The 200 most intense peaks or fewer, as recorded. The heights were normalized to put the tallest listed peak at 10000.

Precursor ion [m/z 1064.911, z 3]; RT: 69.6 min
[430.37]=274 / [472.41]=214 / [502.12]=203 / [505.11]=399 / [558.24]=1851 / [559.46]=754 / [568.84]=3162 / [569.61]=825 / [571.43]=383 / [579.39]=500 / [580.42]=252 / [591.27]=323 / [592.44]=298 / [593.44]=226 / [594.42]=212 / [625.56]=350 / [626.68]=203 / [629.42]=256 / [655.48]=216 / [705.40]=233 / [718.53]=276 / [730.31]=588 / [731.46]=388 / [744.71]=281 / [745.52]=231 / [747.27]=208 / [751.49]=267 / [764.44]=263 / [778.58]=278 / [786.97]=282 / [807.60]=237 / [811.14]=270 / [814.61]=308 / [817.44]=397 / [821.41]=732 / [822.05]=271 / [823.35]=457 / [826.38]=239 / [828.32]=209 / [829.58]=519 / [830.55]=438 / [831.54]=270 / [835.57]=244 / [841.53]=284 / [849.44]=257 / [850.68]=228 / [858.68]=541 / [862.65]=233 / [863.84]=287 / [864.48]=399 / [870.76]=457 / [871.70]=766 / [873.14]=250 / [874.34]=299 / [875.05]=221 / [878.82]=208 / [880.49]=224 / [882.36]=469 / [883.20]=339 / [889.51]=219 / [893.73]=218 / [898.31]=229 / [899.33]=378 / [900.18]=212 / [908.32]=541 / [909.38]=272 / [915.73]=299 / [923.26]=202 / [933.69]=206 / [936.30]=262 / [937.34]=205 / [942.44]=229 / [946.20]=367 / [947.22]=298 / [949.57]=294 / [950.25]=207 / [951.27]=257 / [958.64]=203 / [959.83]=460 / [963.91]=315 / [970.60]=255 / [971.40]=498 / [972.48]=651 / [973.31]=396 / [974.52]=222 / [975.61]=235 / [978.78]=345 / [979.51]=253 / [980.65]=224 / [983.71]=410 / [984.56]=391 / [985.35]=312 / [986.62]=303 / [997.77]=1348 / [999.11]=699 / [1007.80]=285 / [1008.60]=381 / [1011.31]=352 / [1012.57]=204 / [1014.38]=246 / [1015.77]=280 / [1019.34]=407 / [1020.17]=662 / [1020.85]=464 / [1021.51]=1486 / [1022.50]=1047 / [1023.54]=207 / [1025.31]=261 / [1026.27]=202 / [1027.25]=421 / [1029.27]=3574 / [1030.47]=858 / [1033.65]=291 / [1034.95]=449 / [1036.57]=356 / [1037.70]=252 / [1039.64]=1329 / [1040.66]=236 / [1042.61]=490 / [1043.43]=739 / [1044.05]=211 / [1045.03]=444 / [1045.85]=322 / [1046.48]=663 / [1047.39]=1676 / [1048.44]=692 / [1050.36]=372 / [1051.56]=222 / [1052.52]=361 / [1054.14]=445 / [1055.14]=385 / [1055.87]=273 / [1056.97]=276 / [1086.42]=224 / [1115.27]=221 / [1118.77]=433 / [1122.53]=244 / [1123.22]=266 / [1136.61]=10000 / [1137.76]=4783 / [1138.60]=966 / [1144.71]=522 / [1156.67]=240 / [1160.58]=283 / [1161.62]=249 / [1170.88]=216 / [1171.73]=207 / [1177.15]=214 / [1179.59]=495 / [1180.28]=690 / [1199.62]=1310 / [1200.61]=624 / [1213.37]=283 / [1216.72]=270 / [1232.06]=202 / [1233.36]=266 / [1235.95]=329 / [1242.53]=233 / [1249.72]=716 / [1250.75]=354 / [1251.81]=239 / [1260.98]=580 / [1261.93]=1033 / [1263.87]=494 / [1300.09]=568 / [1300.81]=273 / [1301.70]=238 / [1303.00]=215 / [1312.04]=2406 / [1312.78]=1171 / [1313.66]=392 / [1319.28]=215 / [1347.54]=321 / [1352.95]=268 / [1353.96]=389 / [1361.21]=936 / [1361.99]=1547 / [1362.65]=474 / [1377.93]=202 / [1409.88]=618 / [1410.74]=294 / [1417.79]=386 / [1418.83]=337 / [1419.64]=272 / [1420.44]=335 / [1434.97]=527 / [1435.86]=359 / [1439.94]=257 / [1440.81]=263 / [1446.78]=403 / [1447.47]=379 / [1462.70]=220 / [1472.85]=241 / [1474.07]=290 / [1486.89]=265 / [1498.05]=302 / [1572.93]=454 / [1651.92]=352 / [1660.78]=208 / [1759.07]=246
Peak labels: y5 558.24 | y11++ 568.84 | y19++ 997.77 | y10-H2O 1021.51 | y10-H2O isotope 1022.50 | b19++ 1029.27 | y10 1039.64 | y10 isotope 1040.66 | y11 1136.61 | y11 isotope 1137.76 | b11 1199.62 | b11 isotope 1200.61 | y12 1249.72 | y12 isotope 1250.75 | y24++ 1312.04 | y25++ 1361.21
Best match: SGDVIVTYNHIPIYSVGQLPPLVGDTRPGK
Confidence: 99%
Molecular formula: C145H230N38O43 | Cleavages seen: 7 of 29 | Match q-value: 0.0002 | Organism: Acidithiobacillus caldus | Neutral mass: 3191.711 Da

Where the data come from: This one is from Acidithiobacillus caldus. Conditions of this sample: strain: DSM 8584; genome: GCF_000175575.2; setting: axenic continuous culture, 38 °C; medium: Mackintosh basal salt medium with 5 mM potassium tetrathionate, pH 2.0. Proteins were subjected to digestion with trypsin. The peptide ions were fragmented by CID; the mass spectrometer was LTQ Orbitrap Elite. Fragments were measured at unit resolution, so match them within 0.5 m/z.